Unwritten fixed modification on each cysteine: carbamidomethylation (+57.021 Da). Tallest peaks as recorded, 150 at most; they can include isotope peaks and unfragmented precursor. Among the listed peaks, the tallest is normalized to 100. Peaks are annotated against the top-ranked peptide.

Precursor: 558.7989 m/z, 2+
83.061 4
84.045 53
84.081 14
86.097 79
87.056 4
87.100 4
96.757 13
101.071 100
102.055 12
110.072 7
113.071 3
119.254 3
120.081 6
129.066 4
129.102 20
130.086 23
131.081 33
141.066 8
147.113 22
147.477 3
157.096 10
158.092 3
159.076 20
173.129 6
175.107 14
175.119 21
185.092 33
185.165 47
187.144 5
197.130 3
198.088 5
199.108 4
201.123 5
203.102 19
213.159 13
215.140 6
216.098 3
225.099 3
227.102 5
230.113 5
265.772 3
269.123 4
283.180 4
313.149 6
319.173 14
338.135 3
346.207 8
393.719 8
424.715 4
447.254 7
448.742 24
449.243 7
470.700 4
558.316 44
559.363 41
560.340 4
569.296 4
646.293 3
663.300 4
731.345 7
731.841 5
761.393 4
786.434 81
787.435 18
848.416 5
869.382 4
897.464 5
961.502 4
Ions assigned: immonium E-H2O (84.045), immonium K-NH3 (84.081), immonium L/I (86.097), immonium L/I M+1 (87.100), immonium Q (101.071), immonium E (102.055), y1-H2O (129.102), y1-NH3 (130.086), y1 (147.113), a2 (175.107), b2-H2O (185.092), y2-NH3 (201.123), b2 (203.102), internal-TGA (230.113), b3-H2O (313.149), y4 (346.207), y8++ (393.719), y5 (447.254), y9-H2O++ (448.742), y9-H2O++ M+1 (449.243), y8 (786.434), y8 M+1 (787.435), y9-NH3 (897.464)
Peptide candidates:
1. TTQPELTGAAK (confident, 99%)
Precursor error: +0.9 ppm

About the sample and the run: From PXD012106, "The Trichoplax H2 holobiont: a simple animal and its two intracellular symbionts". Sample source (organism): Trichoplax sp. H2. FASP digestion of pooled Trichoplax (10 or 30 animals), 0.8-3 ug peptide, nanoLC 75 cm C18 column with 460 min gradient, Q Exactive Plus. Recorded for this sample: material: whole animals. Protease for the digest: trypsin. The data were collected using HCD fragmentation.